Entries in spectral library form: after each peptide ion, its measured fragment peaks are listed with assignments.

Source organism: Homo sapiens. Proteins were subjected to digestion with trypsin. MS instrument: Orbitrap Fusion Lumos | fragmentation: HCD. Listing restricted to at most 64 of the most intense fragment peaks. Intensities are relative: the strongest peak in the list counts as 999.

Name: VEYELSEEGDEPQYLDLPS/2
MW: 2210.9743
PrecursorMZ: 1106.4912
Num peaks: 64
126.055 47
136.076 118 immonium Y
138.055 94
168.065 34
175.119 32
186.076 38
201.123 30 a2
203.102 999 y2
204.087 106
211.144 20 LP internal
226.118 114 PQ internal
229.118 78 b2
249.160 23 YL-CO internal
274.092 27
277.154 20 YL internal
293.113 57 EY internal
316.186 61 y3
337.150 30 EPQ-H2O internal
355.161 27 EPQ internal
366.139 23
389.182 64 PQY internal
392.181 109 b3
404.145 22 EYE-H2O internal
406.196 34 YEL internal
422.155 36 EYE internal
493.229 25 a4
500.214 24
502.266 47 PQYL internal
517.229 22
521.224 77 b4
535.241 44 EYEL internal
571.287 31
589.290 21
590.245 33
599.281 24
600.265 25
606.313 29 a5
613.297 20
617.293 268 PQYLD internal
634.308 75 b5
647.215 30
702.382 29
703.328 26 b6-H2O
718.853 21
719.287 35
721.342 21 b6
730.377 76 PQYLDL internal
746.339 22
751.313 19
760.299 21
832.372 28 b7-H2O
850.382 37 b7
918.383 29
932.483 27
961.414 25 b8-H2O
979.425 48 b8
1031.468 22
1035.385 21
1047.424 25
1052.403 27
1151.472 42 b10
1262.503 38 b11-H2O
1280.516 83 b11
1505.624 25 b13
Confidence in the match: 0.99